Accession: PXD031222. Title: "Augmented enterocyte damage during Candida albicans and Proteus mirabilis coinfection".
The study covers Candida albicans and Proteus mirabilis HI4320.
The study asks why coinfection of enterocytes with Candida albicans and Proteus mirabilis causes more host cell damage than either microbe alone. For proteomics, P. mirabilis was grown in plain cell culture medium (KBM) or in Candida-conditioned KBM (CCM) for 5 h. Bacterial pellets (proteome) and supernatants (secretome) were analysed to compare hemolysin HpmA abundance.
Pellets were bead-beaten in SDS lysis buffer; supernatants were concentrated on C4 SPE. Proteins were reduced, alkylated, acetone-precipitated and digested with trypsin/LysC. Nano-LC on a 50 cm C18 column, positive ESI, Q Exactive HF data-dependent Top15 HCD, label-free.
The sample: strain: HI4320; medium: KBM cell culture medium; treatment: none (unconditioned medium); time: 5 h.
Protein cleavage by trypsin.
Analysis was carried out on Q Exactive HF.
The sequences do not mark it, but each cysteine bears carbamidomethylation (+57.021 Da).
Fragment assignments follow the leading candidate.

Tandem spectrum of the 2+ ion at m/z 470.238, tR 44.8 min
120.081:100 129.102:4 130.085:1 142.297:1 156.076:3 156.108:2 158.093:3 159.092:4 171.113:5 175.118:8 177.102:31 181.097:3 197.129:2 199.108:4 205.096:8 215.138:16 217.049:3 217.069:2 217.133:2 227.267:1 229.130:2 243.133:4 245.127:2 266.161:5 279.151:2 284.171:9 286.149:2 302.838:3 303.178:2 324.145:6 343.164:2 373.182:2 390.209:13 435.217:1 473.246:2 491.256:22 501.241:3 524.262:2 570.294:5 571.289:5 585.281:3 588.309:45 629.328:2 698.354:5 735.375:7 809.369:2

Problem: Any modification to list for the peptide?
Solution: None.

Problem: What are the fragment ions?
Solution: Imm-F 120.081; y1-NH3 158.093; int(PT-CO) 171.113; y1 175.118; a2 177.102; int(PT-H2O) 181.097; int(PT) 199.108; b2 205.096; int(FP-CO) 217.133; y2-NH3 229.130; int(FP) 245.127; y3-NH3 286.149; y3 303.178; y4-NH3 373.182; y4 390.209; y5-H2O 473.246; y5 491.256; y6-H2O 570.294; y6-NH3 571.289; y6 588.309; y7 735.375

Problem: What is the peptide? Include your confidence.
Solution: GFFPTSGAR
Match probability: 99%
Other possibilities: nothing close

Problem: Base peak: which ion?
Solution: The peak at m/z 120.081 is Imm-F: the immonium ion of phenylalanine.

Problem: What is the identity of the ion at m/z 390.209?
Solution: What appears at m/z 390.209 is y4, namely the last 4 residues (SGAR), charge 1+.